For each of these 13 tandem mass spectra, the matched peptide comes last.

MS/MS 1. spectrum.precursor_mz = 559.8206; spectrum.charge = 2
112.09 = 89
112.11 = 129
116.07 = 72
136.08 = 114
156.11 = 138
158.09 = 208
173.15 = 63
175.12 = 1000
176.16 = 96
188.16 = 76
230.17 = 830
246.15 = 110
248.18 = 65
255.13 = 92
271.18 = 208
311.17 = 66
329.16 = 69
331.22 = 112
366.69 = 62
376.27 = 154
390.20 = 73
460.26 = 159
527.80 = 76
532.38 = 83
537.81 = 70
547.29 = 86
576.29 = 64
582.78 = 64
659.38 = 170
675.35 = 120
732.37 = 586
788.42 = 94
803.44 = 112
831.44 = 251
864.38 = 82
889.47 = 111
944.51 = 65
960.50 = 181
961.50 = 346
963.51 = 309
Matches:
#1 [+229.1629]-TESQGVLR | secure, 99%
Intensity explained: 59%
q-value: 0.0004
Species: Mus musculus
Measured neutral mass: 1117.627 Da
Peak labels:
mz,ion
175.12,y(1)+
659.38,y(6)+
788.42,y(7)+
331.22,b(1)+
460.26,b(2)+
547.29,b(3)+
675.35,b(4)+
732.37,b(5)+
831.44,b(6)+
158.09,y(1)-NH3+
271.18,y(2)-NH3+
803.44,a(6)+
112.09,immonium R-NH3
230.17,whole tag

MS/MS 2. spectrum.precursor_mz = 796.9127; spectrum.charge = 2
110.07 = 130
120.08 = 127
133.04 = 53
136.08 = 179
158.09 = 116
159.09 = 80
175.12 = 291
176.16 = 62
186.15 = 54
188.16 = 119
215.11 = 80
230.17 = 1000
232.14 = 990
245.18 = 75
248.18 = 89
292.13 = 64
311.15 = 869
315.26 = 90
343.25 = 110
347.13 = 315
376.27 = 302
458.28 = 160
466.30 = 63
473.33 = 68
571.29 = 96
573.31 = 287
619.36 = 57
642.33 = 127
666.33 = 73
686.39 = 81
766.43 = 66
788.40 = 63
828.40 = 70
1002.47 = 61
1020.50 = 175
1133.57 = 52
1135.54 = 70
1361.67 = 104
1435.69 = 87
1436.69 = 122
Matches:
#1 [+229.1629]-LDDLC[+57.0215]SSIIDGR | probable, 90%
Intensity explained: 52%
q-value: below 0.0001
Species: Mus musculus
Measured neutral mass: 1591.811 Da
Peak labels:
mz,ion
175.12,y(1)+
232.14,y(2)+
1135.54,y(10)+
343.25,b(1)+
458.28,b(2)+
573.31,b(3)+
686.39,b(4)+
1133.57,b(8)+
1361.67,b(10)+
158.09,y(1)-NH3+
215.11,y(2)-NH3+
828.40,b(5)-H2O+
1002.47,b(7)-H2O+
315.26,a(1)+
788.40,prec-NH3++
133.04,immonium C(cam)
230.17,whole tag

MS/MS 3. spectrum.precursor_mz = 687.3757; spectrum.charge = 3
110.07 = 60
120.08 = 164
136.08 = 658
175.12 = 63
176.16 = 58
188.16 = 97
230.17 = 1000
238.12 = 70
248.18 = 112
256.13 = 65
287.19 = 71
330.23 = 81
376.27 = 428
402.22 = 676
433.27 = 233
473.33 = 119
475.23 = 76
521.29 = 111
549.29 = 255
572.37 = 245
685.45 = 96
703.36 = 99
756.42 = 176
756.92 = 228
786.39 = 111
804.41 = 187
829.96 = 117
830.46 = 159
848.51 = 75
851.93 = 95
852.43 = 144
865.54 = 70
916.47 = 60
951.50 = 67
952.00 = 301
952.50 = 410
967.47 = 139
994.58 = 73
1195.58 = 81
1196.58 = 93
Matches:
#1 [+229.1629]-GDFPGTYVEYIGRK[+229.1629] | secure, 99%
Intensity explained: 77%
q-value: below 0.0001
Species: Mus musculus
Measured neutral mass: 2059.105 Da
Peak labels:
mz,ion
376.27,y(1)+
865.54,y(5)+
433.27,y(5)++
994.58,y(6)+
756.42,y(11)++
829.96,y(12)++
287.19,b(1)+
402.22,b(2)+
549.29,b(3)+
703.36,b(5)+
804.41,b(6)+
967.47,b(7)+
1195.58,b(9)+
572.37,y(3)-NH3+
685.45,y(4)-NH3+
848.51,y(5)-NH3+
786.39,b(6)-H2O+
521.29,a(3)+
238.12,internal PGT-H2O
256.13,internal PGT
120.08,immonium F
136.08,immonium Y
230.17,whole tag
756.92,y(11)++ M+1
830.46,y(12)++ M+1
1196.58,b(9)+ M+1

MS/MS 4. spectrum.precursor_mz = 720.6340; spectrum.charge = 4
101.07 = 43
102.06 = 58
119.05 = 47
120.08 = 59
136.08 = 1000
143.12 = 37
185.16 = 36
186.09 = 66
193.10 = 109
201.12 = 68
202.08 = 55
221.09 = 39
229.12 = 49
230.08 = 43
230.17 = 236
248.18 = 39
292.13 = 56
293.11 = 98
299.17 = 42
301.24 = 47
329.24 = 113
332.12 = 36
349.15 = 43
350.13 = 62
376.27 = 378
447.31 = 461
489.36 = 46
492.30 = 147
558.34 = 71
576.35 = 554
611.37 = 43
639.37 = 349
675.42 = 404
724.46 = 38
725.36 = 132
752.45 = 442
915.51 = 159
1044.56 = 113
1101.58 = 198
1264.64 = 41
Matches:
#1 [+229.1629]-VYFIYEGYQGLVDGGSNIVEAK[+229.1629] | secure, 99%
Intensity explained: 94%
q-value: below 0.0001
Species: Mus musculus
Measured neutral mass: 2878.507 Da
Peak labels:
mz,ion
376.27,y(1)+
447.31,y(2)+
576.35,y(3)+
675.42,y(4)+
329.24,b(1)+
492.30,b(2)+
639.37,b(3)+
752.45,b(4)+
915.51,b(5)+
1044.56,b(6)+
1101.58,b(7)+
1264.64,b(8)+
558.34,y(3)-H2O+
301.24,a(1)+
611.37,a(3)+
724.46,a(4)+
186.09,internal QG
193.10,internal GY-CO
201.12,internal VE-CO
202.08,internal SN
221.09,internal GY
229.12,internal VE
230.08,internal DGG
292.13,internal YQ
293.11,internal YE
299.17,internal QGL
332.12,internal YEG-H2O
349.15,internal GYQ
350.13,internal YEG
101.07,immonium Q
102.06,immonium E
120.08,immonium F
136.08,immonium Y
230.17,whole tag

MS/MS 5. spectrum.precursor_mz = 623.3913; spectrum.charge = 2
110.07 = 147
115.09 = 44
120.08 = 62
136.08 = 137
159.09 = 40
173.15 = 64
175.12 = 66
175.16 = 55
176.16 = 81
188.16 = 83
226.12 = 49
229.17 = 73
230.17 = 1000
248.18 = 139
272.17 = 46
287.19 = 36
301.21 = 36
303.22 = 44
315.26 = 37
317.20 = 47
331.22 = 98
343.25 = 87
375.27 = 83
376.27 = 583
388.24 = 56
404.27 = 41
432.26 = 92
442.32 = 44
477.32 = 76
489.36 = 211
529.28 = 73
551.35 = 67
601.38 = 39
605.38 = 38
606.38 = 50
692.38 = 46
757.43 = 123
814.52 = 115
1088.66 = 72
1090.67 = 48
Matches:
#1 [+229.1629]-TTPLDLK[+229.1629] | probable, 95%
Intensity explained: 53%
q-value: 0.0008
Species: Mus musculus
Measured neutral mass: 1244.768 Da
Peak labels:
mz,ion
376.27,y(1)+
489.36,y(2)+
814.52,y(5)+
331.22,b(1)+
432.26,b(2)+
757.43,b(5)+
303.22,a(1)+
404.27,a(2)+
230.17,whole tag

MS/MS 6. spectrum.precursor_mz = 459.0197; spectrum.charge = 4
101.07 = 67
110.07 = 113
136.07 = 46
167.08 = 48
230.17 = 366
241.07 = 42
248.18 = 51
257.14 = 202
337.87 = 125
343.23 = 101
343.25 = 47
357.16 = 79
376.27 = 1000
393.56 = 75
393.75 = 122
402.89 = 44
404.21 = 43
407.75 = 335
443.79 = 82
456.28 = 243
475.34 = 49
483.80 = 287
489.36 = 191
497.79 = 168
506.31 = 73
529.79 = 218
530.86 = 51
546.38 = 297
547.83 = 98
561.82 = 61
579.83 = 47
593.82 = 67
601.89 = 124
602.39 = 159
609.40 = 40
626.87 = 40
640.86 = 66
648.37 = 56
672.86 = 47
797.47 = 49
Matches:
#1 [+229.1629]-ISVREPM[+15.9949]QTGIK[+229.1629] | secure, 99%
Intensity explained: 56%
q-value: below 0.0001
Species: Mus musculus
Measured neutral mass: 1832.050 Da
Peak labels:
mz,ion
376.27,y(1)+
489.36,y(2)+
546.38,y(3)+
343.25,b(1)+
343.23,b(4)++
407.75,b(5)++
456.28,b(6)++
529.79,b(7)++
593.82,b(8)++
672.86,b(10)++
797.47,b(5)-NH3+
101.07,immonium Q
230.17,whole tag

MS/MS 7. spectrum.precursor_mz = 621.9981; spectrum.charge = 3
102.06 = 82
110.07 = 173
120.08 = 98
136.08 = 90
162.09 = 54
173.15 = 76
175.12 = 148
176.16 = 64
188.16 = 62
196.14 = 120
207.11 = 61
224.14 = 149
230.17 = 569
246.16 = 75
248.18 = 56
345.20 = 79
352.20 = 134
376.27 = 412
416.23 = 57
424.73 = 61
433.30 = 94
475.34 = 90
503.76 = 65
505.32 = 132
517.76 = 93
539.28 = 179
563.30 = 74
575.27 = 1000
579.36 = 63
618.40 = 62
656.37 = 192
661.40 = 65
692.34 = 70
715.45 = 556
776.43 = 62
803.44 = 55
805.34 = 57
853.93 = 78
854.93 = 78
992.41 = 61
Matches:
#1 [+229.1629]-DAFERGEDPLEK[+229.1629] | secure, 99%
Intensity explained: 58%
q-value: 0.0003
Measured neutral mass: 1862.972 Da
Peak labels:
mz,ion
376.27,y(1)+
505.32,y(2)+
618.40,y(3)+
715.45,y(4)+
345.20,b(1)+
416.23,b(2)+
563.30,b(3)+
692.34,b(4)+
424.73,b(5)++
517.76,b(7)++
575.27,b(8)++
102.06,immonium E
120.08,immonium F
230.17,whole tag

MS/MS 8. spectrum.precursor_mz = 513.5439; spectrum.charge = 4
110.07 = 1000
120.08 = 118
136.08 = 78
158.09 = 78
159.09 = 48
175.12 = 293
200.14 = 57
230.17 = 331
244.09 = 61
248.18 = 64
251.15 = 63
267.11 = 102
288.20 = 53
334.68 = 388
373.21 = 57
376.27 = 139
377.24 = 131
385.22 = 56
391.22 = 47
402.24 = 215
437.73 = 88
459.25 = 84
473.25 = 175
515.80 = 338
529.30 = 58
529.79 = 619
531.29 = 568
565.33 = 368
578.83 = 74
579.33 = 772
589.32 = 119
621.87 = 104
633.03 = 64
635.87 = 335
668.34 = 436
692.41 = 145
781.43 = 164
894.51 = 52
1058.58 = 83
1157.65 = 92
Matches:
#1 [+229.1629]-FPDREALVILHENIR | secure, 99%
Intensity explained: 82%
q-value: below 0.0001
Species: Mus musculus
Measured neutral mass: 2050.146 Da
Peak labels:
mz,ion
175.12,y(1)+
288.20,y(2)+
402.24,y(3)+
531.29,y(4)+
668.34,y(5)+
334.68,y(5)++
781.43,y(6)+
391.22,y(6)++
894.51,y(7)+
377.24,b(1)+
589.32,b(3)+
373.21,b(4)++
437.73,b(5)++
473.25,b(6)++
1058.58,b(7)+
529.79,b(7)++
1157.65,b(8)+
579.33,b(8)++
635.87,b(9)++
692.41,b(10)++
158.09,y(1)-NH3+
385.22,y(3)-NH3+
244.09,internal EN
251.15,internal LH
267.11,internal HE
110.07,immonium H
120.08,immonium F
230.17,whole tag

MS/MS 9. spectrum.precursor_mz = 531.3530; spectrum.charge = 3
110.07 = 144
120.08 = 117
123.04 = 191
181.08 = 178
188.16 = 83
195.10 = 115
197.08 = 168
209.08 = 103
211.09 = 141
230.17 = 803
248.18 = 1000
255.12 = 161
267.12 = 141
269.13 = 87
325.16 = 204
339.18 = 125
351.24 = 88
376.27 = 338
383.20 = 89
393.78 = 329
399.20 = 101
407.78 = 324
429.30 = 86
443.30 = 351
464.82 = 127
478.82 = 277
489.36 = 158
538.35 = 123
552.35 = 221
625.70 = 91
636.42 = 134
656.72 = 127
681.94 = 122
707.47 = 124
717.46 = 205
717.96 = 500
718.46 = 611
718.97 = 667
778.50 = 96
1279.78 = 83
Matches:
#1 [+229.1629]-GK[+229.1629]GLAAFLK[+229.1629] | secure, 99%
Intensity explained: 33%
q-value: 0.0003
Species: Mus musculus
Measured neutral mass: 1591.037 Da
Peak labels:
mz,ion
376.27,y(1)+
489.36,y(2)+
636.42,y(3)+
707.47,y(4)+
778.50,y(5)+
351.24,b(3)++
407.78,b(4)++
443.30,b(5)++
478.82,b(6)++
552.35,b(7)++
120.08,immonium F
230.17,whole tag

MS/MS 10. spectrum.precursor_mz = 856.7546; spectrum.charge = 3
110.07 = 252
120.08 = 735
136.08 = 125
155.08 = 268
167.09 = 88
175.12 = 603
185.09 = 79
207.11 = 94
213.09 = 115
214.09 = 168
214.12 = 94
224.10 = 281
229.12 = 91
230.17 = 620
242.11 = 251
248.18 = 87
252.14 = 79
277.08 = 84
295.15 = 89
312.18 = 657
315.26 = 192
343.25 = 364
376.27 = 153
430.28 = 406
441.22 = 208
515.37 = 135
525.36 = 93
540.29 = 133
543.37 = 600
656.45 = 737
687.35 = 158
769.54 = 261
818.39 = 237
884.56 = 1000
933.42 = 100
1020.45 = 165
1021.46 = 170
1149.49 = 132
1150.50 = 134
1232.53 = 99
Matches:
#1 [+229.1629]-ISLLLDPGSFM[+15.9949]ESDMFVEHR | secure, 99%
Intensity explained: 91%
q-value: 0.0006
Species: Mus musculus
Measured neutral mass: 2567.242 Da
Peak labels:
mz,ion
175.12,y(1)+
312.18,y(2)+
441.22,y(3)+
540.29,y(4)+
687.35,y(5)+
818.39,y(6)+
933.42,y(7)+
1020.45,y(8)+
1149.49,y(9)+
343.25,b(1)+
430.28,b(2)+
543.37,b(3)+
656.45,b(4)+
769.54,b(5)+
884.56,b(6)+
295.15,y(2)-NH3+
1232.53,y(10)-CH4SO+
525.36,b(3)-H2O+
315.26,a(1)+
515.37,a(3)+
155.08,internal PG
185.09,internal DP-CO
213.09,internal DP
224.10,internal PGS-H2O
229.12,internal LD
242.11,internal PGS
277.08,internal M[+15.9949]E
110.07,immonium H
120.08,immonium F
230.17,whole tag
1021.46,y(8)+ M+1
1150.50,y(9)+ M+1

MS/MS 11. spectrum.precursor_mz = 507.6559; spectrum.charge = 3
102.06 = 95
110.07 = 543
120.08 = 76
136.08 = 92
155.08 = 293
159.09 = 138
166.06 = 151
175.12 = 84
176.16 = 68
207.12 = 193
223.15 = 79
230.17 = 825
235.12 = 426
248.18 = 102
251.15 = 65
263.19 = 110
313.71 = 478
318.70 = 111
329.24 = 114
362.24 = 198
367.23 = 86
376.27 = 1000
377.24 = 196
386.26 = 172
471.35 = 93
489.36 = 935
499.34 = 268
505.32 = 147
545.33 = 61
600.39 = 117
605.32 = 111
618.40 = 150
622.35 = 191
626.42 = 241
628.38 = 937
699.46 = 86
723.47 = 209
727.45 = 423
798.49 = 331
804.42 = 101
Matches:
#1 [+229.1629]-VGIEVAPHLK[+229.1629] | secure, 99%
Intensity explained: 78%
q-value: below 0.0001
Species: Mus musculus
Measured neutral mass: 1519.946 Da
Peak labels:
mz,ion
376.27,y(1)+
489.36,y(2)+
626.42,y(3)+
313.71,y(3)++
723.47,y(4)+
362.24,y(4)++
329.24,b(1)+
386.26,b(2)+
499.34,b(3)+
628.38,b(4)+
727.45,b(5)+
798.49,b(6)+
471.35,a(3)+
600.39,a(4)+
699.46,a(5)+
207.12,internal PH-CO
223.15,internal HL-CO
235.12,internal PH
251.15,internal HL
102.06,immonium E
110.07,immonium H
230.17,whole tag

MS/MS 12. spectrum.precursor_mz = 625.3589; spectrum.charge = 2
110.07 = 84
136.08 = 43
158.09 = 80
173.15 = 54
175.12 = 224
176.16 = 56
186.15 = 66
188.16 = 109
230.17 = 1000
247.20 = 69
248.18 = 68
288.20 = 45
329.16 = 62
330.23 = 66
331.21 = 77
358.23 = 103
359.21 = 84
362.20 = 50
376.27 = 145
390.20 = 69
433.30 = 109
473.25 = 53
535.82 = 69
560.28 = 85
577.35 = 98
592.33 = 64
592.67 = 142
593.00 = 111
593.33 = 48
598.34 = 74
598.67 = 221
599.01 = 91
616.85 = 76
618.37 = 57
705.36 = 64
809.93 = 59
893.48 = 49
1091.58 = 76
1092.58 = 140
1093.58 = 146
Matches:
#1 [+229.1629]-ENSLGSGK[+229.1629] | secure, 99%
Intensity explained: 39%
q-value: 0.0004
Species: Mus musculus
Measured neutral mass: 1248.703 Da
Peak labels:
mz,ion
376.27,y(1)+
433.30,y(2)+
577.35,y(4)+
359.21,b(1)+
473.25,b(2)+
560.28,b(3)+
331.21,a(1)+
616.85,prec-NH3++
230.17,whole tag

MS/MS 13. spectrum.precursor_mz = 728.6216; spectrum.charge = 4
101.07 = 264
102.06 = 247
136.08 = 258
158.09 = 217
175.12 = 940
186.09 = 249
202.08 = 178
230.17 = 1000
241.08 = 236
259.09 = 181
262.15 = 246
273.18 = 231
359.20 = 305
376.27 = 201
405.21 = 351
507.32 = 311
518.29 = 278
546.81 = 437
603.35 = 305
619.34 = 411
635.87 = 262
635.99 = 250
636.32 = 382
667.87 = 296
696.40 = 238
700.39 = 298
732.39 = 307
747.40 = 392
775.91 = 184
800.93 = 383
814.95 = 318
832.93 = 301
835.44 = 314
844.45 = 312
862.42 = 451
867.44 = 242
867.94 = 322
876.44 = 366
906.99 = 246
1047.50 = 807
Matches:
#1 [+229.1629]-M[+15.9949]TQEK[+229.1629]LEESNSIGQDQTLTER | secure, 99%
Intensity explained: 66%
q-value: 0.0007
Species: Mus musculus
Measured neutral mass: 2910.457 Da
Peak labels:
mz,ion
175.12,y(1)+
405.21,y(3)+
518.29,y(4)+
619.34,y(5)+
747.40,y(6)+
862.42,y(7)+
1047.50,y(9)+
546.81,b(5)++
603.35,b(6)++
667.87,b(7)++
732.39,b(8)++
775.91,b(9)++
832.93,b(10)++
876.44,b(11)++
158.09,y(1)-NH3+
867.44,b(11)-H2O++
867.94,b(11)-NH3++
186.09,internal GQ
202.08,internal SN
241.08,internal EE-H2O
259.09,internal EE
101.07,immonium Q
102.06,immonium E
230.17,whole tag

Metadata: The sample was taken from Mus musculus. Experimental condition: material: CD4+ T cell blasts; extract: streptavidin affinity purification; mixed: p110δ-AviTag vs control pull-down, unstimulated vs TCR-stimulated. Proteins were proteolysed with trypsin. Precursors were fragmented using HCD; instrument: Q Exactive Plus.